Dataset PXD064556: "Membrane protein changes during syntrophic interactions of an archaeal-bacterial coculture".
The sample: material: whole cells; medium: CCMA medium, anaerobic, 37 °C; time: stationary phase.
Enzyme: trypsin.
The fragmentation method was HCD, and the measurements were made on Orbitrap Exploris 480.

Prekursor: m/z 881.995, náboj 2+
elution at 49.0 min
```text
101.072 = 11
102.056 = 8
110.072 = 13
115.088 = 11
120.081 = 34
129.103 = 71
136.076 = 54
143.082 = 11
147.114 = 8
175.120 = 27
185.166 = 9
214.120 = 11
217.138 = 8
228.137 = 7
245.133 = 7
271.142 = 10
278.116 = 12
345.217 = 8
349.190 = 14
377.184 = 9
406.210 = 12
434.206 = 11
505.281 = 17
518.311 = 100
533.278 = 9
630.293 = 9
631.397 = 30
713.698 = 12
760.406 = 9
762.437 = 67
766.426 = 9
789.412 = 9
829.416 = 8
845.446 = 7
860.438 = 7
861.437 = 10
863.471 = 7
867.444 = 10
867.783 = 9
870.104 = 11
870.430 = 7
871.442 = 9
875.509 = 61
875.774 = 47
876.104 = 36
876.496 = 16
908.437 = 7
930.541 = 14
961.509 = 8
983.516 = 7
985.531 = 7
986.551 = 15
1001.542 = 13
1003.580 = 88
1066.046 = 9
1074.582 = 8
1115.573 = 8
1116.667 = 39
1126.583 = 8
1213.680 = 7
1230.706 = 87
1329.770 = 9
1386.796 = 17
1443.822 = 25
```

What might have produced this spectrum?
GVYGGVNLQIMLPFVR
Conf.: 99%

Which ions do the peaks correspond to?
| m/z | ion |
|---|---|
| 101.07 | imm Q |
| 120.08 | imm F |
| 129.10 | a2 |
| 136.08 | imm Y |
| 175.12 | y1 |
| 214.12 | internal VN |
| 217.14 | internal IM-28 |
| 228.14 | internal NL |
| 245.13 | internal IM |
| 271.14 | internal GVN |
| 278.12 | internal YGG |
| 349.19 | a4 |
| 377.18 | b4 |
| 406.21 | a5 |
| 434.21 | b5 |
| 505.28 | a6 |
| 518.31 | y4 |
| 533.28 | b6 |
| 630.29 | b7-17 |
| 631.40 | y5 |
| 760.41 | b8 |
| 762.44 | y6 |
| 871.44 | b9-17 |
| 986.55 | y8-17 |
| 1001.54 | b10 |
| 1003.58 | y8 |
| 1115.57 | b11-17 |
| 1116.67 | y9 |
| 1213.68 | y10-17 |
| 1230.71 | y10 |
| 1329.77 | y11 |
| 1386.80 | y12 |
| 1443.82 | y13 |

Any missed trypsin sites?
Zero missed sites.

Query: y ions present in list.
y1, y4, y5, y6, y8, y9, y10, y11, y12 and y13.

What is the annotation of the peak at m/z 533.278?
The ion observed at m/z 533.278 is b6. It represents the first 6 residues (GVYGGV), charge 1+.